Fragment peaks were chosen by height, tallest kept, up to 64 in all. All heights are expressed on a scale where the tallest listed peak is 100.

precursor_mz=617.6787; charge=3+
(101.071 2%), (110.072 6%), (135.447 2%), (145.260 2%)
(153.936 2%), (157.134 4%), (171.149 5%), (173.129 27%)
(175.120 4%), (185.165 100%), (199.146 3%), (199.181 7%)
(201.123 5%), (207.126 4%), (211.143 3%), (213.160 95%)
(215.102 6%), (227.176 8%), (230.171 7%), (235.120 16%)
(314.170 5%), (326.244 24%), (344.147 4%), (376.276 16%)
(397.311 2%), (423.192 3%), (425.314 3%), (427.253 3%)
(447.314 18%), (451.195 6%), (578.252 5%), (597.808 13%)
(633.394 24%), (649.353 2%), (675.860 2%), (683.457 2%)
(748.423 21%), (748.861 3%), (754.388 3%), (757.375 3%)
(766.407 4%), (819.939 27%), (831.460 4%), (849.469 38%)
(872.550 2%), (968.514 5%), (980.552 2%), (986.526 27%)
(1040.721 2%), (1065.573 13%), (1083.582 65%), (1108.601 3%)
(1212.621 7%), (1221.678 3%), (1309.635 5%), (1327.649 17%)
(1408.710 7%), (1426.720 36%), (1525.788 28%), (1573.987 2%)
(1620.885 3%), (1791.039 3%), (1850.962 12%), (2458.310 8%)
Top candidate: VLLVVDEPHTDWAK[TMT6plex]
Confidence in the match: confident
Next best: none in contention
Molecular formula: C83[13C]4H136N19[15N]O24; Monoisotopic mass: 1850.0141 Da; Error: +0.1 ppm; Intensity explained: 85%; Cleavages seen: 12 of 13; Protein: Synapsin-2 (Syn2, Q64332); Position in protein: 116-129; Organism: Mus musculus; Neutral mass: 1850.014 Da
Assigned peaks: y1 at 376.28; y2 at 447.31; y3 at 633.39; y4 at 748.42; y5 at 849.47; y6 at 986.53; y7 at 1083.58; y8 at 1212.62; y9 at 1327.65; y10 at 1426.72; y11 at 1525.79; y12²⁺ at 819.94; b2 at 213.16; b3 at 326.24; b4 at 425.31; y5-H2O at 831.46; y6-H2O at 968.51; y7-H2O at 1065.57; y8-H2O²⁺ at 597.81; y9-H2O at 1309.64; y10-H2O at 1408.71; y11-H2O²⁺ at 754.39; a2 at 185.17; internal VV-CO at 171.15; internal VV at 199.15; internal LL-CO at 199.18; internal PH-CO at 207.13; internal VD at 215.10; internal LL at 227.18; internal PH at 235.12; internal VVD at 314.17; internal VDE at 344.15; internal LVVD at 427.25; internal PHTD at 451.20; imm(H) at 110.07; cleaved tag at 230.17

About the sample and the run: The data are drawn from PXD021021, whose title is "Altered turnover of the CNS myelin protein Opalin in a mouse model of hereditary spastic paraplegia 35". The sample material stems from Mus musculus. Enzyme used for proteolysis: trypsin. Instrument used: LTQ Orbitrap Velos. Processing: isotope clusters collapsed and converted to charge 1; other peaks left as measured.